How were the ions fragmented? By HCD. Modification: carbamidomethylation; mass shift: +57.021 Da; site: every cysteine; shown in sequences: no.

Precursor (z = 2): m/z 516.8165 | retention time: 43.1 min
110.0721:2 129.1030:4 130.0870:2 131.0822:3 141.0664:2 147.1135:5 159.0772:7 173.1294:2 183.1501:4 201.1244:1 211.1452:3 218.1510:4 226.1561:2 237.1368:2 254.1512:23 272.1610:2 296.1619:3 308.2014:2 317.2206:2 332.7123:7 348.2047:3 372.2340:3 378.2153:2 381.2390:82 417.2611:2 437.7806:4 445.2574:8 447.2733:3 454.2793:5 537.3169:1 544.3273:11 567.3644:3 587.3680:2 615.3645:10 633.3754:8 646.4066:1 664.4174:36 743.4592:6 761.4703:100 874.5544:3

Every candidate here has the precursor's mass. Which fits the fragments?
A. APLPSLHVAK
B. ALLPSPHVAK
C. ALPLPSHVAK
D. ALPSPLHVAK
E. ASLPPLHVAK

E = ASLPPLHVAK. A count of matched b and y ions gives 5 for A, 4 for B, 4 for C, 7 for D and 13 for E.

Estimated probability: 99%
Annotated peaks:
- 147.11: y(1)
- 218.15: y(2)
- 317.22: y(3)
- 454.28: y(4)
- 567.36: y(5)
- 664.42: y(6)
- 332.71: y(6)^2
- 761.47: y(7)
- 381.24: y(7)^2
- 874.55: y(8)
- 437.78: y(8)^2
- 159.08: b(2)
- 272.16: b(3)
- 129.10: y(1)-H2O
- 130.09: y(1)-NH3
- 201.12: y(2)-NH3
- 141.07: b(2)-H2O
- 254.15: b(3)-H2O
- 131.08: a(2)
- 183.15: LP-CO internal
- 211.15: LP internal
- 237.14: HV internal
- 348.20: PLH internal
- 445.26: PPLH internal
- 447.27: PLHV internal
- 544.33: PPLHV internal
- 615.36: PPLHVA internal
- 110.07: imm. H